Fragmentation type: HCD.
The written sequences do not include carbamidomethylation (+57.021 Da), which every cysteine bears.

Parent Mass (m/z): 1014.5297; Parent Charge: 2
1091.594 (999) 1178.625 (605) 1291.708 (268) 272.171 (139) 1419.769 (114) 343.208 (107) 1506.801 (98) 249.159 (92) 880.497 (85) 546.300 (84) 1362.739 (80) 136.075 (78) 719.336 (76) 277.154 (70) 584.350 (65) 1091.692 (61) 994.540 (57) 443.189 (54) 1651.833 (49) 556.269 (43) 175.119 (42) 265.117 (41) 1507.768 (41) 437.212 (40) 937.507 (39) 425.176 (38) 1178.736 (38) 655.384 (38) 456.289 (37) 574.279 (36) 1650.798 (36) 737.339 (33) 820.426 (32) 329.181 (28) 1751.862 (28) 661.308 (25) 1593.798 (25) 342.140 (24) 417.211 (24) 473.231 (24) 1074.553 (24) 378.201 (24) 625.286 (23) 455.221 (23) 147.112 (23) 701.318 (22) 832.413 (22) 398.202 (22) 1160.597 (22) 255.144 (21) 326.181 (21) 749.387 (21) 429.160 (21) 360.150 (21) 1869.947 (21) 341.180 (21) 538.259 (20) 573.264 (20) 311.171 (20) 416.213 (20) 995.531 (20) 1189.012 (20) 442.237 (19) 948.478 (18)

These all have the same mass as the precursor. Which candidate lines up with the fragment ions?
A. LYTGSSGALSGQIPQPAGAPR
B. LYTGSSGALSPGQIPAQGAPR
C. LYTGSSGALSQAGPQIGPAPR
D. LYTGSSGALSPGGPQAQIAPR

Candidate D. The matched b and y ions number 13 for A, 15 for B, 13 for C and 18 for D.

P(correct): 0.99
Marked peaks:
imm(Y): 136.08
y1: 175.12
a2: 249.16
y2-NH3: 255.14
int. YT: 265.12
y2: 272.17
b2: 277.15
y3-NH3: 326.18
int. SGAL: 329.18
y3: 343.21
b3: 378.20
b4-H2O: 417.21
int. PGGPQ: 437.21
y4: 456.29
y11 2+: 546.30
y5: 584.35
y6: 655.38
b8-H2O: 719.34
b8: 737.34
b9-H2O: 832.41
y8: 880.50
y10: 994.54
y11: 1091.59
y12: 1178.63
y13: 1291.71
y14: 1362.74
y15: 1419.77
y16: 1506.80